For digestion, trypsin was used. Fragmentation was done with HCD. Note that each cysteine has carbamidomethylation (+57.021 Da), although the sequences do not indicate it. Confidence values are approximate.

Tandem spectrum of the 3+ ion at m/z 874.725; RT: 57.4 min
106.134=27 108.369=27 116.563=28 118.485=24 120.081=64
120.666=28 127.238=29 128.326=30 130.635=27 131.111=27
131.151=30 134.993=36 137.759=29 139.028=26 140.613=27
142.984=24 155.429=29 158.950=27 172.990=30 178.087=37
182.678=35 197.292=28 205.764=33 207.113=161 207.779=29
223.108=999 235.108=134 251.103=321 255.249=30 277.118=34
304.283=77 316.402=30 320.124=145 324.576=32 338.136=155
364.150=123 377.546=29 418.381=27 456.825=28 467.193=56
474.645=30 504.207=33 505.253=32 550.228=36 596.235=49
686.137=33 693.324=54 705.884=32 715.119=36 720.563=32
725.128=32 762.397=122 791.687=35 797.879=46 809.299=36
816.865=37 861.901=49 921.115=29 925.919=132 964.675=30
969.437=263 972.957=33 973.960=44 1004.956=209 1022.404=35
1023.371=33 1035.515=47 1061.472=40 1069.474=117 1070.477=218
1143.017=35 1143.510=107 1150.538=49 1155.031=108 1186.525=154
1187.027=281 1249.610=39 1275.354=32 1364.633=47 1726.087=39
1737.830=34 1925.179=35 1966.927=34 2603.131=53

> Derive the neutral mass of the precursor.
Result 2621.153 Da; calc: (m/z − 1.00728) × 3.

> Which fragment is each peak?
693.32 y5
1035.52 y8
1150.54 y9
1249.61 y10
1364.63 y11
925.92 y15(2+)
969.44 y16(2+)
1004.96 y17(2+)
1069.47 y18(2+)
1143.02 y19(2+)
1186.53 y20(2+)
251.10 b2
338.14 b3
972.96 y17-CH4SO(2+)
320.12 b3-H2O
467.19 b4-H2O
596.24 b5-H2O
223.11 a2
207.11 int(SF-CO)
235.11 int(SF)
277.12 int(FE)
364.15 int(SFE)
120.08 imm F
1187.03 y20(2+) 13C

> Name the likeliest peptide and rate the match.
SYSFEASEEDLDVDDKVEELM[Oxidation]R (prob. 0.99)

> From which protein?
Homeobox-containing protein 1 (HMBOX1, Q6NT76), residues 146 to 167.

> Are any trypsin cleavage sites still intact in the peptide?
Total missed: 1 (after K16).

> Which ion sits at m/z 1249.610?
The m/z 1249.610 peak is y10, meaning the last 10 residues (VDDKVEELMR), charge 1+.